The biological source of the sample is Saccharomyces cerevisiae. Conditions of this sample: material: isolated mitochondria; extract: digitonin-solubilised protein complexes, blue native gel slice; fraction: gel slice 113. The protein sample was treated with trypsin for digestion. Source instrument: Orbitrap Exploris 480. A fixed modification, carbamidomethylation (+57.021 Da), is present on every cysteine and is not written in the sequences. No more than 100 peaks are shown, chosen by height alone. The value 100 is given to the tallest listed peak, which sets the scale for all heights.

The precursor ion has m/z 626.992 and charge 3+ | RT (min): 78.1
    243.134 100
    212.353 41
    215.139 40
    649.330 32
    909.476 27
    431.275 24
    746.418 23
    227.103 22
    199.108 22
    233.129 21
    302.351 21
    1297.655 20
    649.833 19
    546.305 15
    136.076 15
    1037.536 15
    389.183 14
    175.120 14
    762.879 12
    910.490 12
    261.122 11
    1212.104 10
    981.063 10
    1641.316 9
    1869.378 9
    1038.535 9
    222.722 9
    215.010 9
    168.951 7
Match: IEIPEPYQYTVDQKR
P(correct): 0.99
Other contenders: -
Mods: none
Formula: C85H131N21O27
Matched intensity: 75%
Backbone bonds with an ion: 8 of 14
Neutral mass: 1877.954 Da
Fragment ions:
136.076: imm(Y)
175.120: y1
199.108: PE-CO internal
215.139: a2
227.103: PE internal
233.129: PY-CO internal
243.134: b2
261.122: PY internal
389.183: PYQ internal
431.275: y3
546.305: y4
649.330: y10^2
649.833: y10^2 iso1
746.418: y6
909.476: y7
1037.536: y8
1038.535: y8 iso1
1297.655: y10